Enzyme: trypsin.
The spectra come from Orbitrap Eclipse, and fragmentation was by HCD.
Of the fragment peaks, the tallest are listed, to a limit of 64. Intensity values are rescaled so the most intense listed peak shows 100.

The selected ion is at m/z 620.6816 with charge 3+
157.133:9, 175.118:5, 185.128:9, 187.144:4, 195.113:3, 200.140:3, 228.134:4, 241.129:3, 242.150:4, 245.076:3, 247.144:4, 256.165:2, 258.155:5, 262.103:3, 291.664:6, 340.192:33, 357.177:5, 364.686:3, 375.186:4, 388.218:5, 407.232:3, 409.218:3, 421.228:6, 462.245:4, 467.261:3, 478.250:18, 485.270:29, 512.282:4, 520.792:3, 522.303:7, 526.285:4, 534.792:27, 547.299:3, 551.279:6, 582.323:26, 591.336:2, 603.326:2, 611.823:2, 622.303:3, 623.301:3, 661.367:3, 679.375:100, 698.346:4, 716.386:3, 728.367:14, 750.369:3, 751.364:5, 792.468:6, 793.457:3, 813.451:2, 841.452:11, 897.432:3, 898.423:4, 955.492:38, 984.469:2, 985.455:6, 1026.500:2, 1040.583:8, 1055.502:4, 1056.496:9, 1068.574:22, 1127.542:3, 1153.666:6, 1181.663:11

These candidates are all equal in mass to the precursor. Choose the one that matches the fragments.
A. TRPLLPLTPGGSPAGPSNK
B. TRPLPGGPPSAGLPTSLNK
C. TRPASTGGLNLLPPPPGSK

Best fit: C

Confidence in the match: 0.99
What each peak is: 195.113 int. PP, 200.140 int. LN-CO, 228.134 int. LN, 241.129 b2-NH3+, 258.155 b2+, 291.664 y6++, 340.192 y7++, 357.177 int. PAST, 364.686 b8++, 388.218 y4+, 409.218 b4-NH3+, 421.228 b9++, 467.261 y5-H2O+, 478.250 b10++, 485.270 y5+, 534.792 b11++, 582.323 y6+, 591.336 b12++, 661.367 y7-H2O+, 679.375 y7+, 728.367 b8+, 813.451 a9+, 841.452 b9+, 955.492 b10+, 1040.583 a11+, 1068.574 b11+, 1153.666 a12+, 1181.663 b12+